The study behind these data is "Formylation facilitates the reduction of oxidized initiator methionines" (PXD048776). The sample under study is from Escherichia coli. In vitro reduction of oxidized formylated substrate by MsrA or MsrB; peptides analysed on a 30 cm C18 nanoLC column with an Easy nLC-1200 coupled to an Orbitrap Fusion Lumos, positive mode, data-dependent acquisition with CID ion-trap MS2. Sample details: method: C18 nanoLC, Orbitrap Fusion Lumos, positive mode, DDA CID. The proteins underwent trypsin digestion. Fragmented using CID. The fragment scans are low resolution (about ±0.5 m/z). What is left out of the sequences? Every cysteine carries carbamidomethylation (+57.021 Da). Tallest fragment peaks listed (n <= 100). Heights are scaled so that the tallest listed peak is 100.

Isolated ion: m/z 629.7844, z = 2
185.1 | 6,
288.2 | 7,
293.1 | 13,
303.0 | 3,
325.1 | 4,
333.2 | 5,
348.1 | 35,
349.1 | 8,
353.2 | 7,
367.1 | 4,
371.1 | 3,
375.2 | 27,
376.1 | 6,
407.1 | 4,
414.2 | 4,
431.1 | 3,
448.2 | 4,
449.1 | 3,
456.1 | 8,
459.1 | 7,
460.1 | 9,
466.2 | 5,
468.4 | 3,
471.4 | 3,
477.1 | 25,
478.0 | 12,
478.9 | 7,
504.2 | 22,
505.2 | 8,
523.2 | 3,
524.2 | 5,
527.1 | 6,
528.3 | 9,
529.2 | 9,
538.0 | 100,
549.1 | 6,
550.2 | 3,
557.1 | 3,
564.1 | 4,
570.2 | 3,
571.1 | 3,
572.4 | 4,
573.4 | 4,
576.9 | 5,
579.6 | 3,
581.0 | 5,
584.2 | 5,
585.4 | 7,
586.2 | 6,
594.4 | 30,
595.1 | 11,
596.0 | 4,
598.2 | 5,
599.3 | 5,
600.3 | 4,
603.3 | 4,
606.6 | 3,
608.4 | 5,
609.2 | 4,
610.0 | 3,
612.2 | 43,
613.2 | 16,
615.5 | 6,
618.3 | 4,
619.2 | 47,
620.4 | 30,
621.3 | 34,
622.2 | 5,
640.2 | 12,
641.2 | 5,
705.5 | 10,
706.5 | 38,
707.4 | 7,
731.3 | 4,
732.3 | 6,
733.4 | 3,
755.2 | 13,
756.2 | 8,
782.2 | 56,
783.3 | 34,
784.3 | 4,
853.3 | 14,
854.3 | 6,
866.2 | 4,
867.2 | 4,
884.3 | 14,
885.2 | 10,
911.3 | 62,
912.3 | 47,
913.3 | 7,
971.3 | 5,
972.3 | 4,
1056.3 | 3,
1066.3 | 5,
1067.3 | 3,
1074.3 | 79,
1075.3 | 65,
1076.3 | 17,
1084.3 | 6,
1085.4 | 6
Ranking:
- ALM(+31.99)EYDESLR 0.90
Modified residues: dioxidation on M3
Molecular formula: C52H83N13O21S
Monoisotopic mass: 1257.5547 Da
Mass error: -0.4 ppm
Intensity explained: 56%
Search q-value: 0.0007
Taxon: Escherichia coli
Precursor neutral mass: 1257.554 Da
Order not fixed by the main ion series: none
Peak annotations: y8 2+ 538.0; y8 1074.3; y8 13C 1075.3; y7 911.3; y6 782.2; y5 619.2; b3 348.1; y6 13C 783.3; y9 2+ 594.4; y3 375.2; b4 477.1; y4 504.2; b7 884.3; b6 755.2; b5 640.2; b7 13C 885.2; b4-NH3 460.1; b6 13C 756.2; y7 2+ 456.1; y4 13C 505.2; b4-H2O 459.1; y2 288.2; y3 13C 376.1; b9 1084.3; b2 185.1; b5 13C 641.2; b9-H2O 1066.3; b8 971.3; b7-H2O 866.2; b9-H2O 13C 1067.3